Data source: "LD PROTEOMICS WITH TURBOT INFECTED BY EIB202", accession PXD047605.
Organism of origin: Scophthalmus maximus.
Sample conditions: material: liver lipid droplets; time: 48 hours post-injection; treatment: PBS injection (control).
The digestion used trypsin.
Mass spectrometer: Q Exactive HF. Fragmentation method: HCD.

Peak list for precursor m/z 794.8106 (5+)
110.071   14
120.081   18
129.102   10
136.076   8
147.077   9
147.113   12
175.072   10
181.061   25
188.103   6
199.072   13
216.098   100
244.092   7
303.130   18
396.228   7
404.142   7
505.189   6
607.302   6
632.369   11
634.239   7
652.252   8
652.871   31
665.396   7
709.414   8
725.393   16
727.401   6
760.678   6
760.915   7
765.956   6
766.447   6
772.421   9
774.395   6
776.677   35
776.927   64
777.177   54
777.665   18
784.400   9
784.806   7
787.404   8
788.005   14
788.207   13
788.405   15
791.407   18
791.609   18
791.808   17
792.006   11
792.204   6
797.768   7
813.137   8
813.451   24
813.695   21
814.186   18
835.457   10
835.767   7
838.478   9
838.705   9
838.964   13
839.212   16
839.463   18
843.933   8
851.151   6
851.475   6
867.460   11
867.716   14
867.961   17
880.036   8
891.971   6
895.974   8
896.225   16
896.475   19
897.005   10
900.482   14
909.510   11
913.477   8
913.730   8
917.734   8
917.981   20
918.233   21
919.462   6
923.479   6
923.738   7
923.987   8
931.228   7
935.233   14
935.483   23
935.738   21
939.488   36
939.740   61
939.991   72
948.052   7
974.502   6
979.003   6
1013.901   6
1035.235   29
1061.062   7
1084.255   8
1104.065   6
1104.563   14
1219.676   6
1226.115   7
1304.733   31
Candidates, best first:
- SQSSNDTFPTAM(ox)HIAAATEVHQVLIPGLQALHDALAAK	90%
Modified residues: oxidation on M12
Precursor mass error: +2.8 ppm
Share of listed intensity explained: 30%
Bond coverage: 14 of 37
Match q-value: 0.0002
Protein: Fumarate hydratase, mitochondrial (fh, A0A2U9C5M1)
Taxon: Scophthalmus maximus
Measured neutral mass: 3969.017 Da
Order not fixed by the main ion series: S1-Q2, S4-T7, P9-I14, A15-E19, H21-V23, P26-Q29, H32-A37
Ion assignments: 147.113: y1 +K; 725.393: y7; 838.478: y8 +L; 909.510: y9 +A; 1304.733: y13; 652.871: y13^2; 709.414: y14^2 +I; 765.956: y15^2 +L; 948.052: y18^2 +HQV; 632.369: y18^3; 665.396: y19^3 +V; 813.137: y24^3; 1035.235: y30^3; 1084.255: y31^3 +F; 216.098: b2 +SQ; 303.130: b3 +S; 129.102: y1-H2O; 199.072: b2-NH3; 188.103: a2; 791.407: prec-NH3^5; 396.228: PGLQ internal; 404.142: SSND internal; 110.071: imm H; 120.081: imm F; 791.609: prec-NH3^5 M+1; 791.808: prec-NH3^5 M+2; 792.006: prec-NH3^5 M+3